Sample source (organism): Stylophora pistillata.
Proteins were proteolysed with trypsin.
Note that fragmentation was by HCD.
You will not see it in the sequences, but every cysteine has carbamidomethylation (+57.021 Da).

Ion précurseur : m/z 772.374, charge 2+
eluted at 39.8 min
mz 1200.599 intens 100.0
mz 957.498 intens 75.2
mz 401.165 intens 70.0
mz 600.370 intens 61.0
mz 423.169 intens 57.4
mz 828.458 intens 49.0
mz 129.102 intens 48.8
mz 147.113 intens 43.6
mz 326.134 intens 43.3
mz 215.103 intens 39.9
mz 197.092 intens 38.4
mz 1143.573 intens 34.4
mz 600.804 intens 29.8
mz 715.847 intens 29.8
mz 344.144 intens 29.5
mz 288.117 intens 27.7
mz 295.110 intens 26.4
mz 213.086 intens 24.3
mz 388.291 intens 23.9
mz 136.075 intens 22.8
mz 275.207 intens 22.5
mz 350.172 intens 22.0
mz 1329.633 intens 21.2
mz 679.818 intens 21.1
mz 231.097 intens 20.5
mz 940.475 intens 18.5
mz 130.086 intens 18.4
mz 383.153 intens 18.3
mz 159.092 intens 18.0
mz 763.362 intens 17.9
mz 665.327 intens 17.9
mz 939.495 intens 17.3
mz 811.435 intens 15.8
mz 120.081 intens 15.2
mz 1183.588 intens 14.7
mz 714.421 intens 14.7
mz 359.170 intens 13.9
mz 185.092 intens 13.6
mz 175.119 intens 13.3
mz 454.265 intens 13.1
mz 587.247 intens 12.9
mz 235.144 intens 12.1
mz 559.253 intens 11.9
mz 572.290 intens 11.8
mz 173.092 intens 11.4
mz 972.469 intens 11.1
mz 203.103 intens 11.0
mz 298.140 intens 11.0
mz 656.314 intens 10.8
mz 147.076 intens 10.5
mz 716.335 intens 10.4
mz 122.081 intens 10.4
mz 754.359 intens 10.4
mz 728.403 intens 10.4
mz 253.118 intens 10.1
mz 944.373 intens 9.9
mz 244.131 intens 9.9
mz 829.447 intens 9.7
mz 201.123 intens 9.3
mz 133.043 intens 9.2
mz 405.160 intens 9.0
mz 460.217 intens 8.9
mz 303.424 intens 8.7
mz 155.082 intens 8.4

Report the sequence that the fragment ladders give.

The precursor ion (m/z 772.374, charge 2+) has a neutral mass of 1542.733 Da.

y fragments, read from the C-terminus, starting with one water and one proton (19.018):
y1 147.113: +128.095 = K
y2 275.207: +128.094 = K
y3 388.291: +113.084 = L/I
y5 600.370: +212.079 = a gap that fits D + P (order open)
y6 714.421: +114.051 = N
y7 828.458: +114.037 = N
y8 957.498: +129.040 = E
y9 1143.573: +186.075 = W
y10 1200.599: +57.026 = G
y11 1329.633: +129.034 = E
Final y -> MH+: 214.11 = a gap that fits D + V (order open)

b series, reading in from the N-terminus, initial value a proton (1.007):
b2 215.103: +214.096 = a gap that fits D + V (order open)
b3 344.144: +129.041 = E
b4 401.165: +57.021 = G
b5 587.247: +186.082 = W
b(n) 944.373: +357.126 = an unread stretch

What the steps support is <214.096>EGWENN<212.079>LKK; they leave the rest open. L stands for leucine or isoleucine, which have the same mass.

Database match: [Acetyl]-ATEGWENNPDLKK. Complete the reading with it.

Gap 214.096 -> [Acetyl]-AT (214.095)
Gap 212.079 -> PD (212.080)
The whole peptide comes to 1542.731 Da, against 1542.733 measured.

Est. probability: 99%
Explained peaks:
  129.102 y1-H2O
  130.086 y1-NH3
  147.113 y1
  159.092 immonium W
  185.092 int(PD-CO)
  197.092 b2-H2O
  203.103 int(TE-CO)
  213.086 int(PD)
  215.103 b2
  231.097 int(TE)
  275.207 y2
  288.117 int(TEG)
  326.134 b3-H2O
  344.144 b3
  383.153 b4-H2O
  388.291 y3
  401.165 b4
  454.265 int(PDLK)
  559.253 a5
  572.290 y9++
  587.247 b5
  600.370 y5
  600.804 y10++
  656.314 y11-H2O++
  665.327 y11++
  714.421 y6
  715.847 y12++
  763.362 precursor-H2O++
  811.435 y7-NH3
  828.458 y7
  939.495 y8-H2O
  940.475 y8-NH3
  944.373 b8
  957.498 y8
  1143.573 y9
  1200.599 y10
  1329.633 y11